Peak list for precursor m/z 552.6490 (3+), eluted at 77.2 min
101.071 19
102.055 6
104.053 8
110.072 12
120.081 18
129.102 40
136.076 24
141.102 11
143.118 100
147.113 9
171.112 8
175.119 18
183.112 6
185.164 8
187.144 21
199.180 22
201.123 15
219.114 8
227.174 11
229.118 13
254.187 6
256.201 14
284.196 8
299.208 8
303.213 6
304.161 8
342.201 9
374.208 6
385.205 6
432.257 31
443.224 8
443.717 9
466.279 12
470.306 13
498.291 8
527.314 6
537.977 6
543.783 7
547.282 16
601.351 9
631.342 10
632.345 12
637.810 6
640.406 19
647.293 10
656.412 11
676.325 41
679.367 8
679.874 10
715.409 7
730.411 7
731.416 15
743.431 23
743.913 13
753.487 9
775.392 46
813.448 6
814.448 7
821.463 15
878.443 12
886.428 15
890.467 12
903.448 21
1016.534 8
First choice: (cam)-LKEVLLQVEDERK
Match probability: 70%
Close rivals: LK(cam)EVLLQVEDERK (confidence 15%); another sequence or form (confidence 15%)
Localization is not certain.
Protein's organism: Mus musculus
Precursor neutral mass: 1654.925 Da
Annotation, assuming the first: immonium Q at 101.071; immonium E at 102.055; y1-H2O at 129.102; b2-H2O 2+ at 141.102; a1 at 143.118; y1 at 147.113; b1 at 171.112; LL-CO internal at 199.180; EV-CO internal at 201.123; LL internal at 227.174; EV internal at 229.118; b2 at 299.208; y2 at 303.213; EVL internal at 342.201; y3 at 432.257; y7-H2O 2+ at 443.224; y7-NH3 2+ at 443.717; b4 at 527.314; y4 at 547.282; b5 at 640.406; y5 at 676.325; y11 2+ at 679.367; y11 2+ M+1 at 679.874; b6 at 753.487; y6 at 775.392; y7-NH3 at 886.428; y7 at 903.448; y8 at 1016.534

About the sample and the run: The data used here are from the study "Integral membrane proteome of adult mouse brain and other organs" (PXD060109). The sample was prepared from Mus musculus. Experimental condition: genotype: wild type; material: bladder; extract: integral membrane fraction (carbonate-extracted); time: adult. Digestion enzyme: trypsin.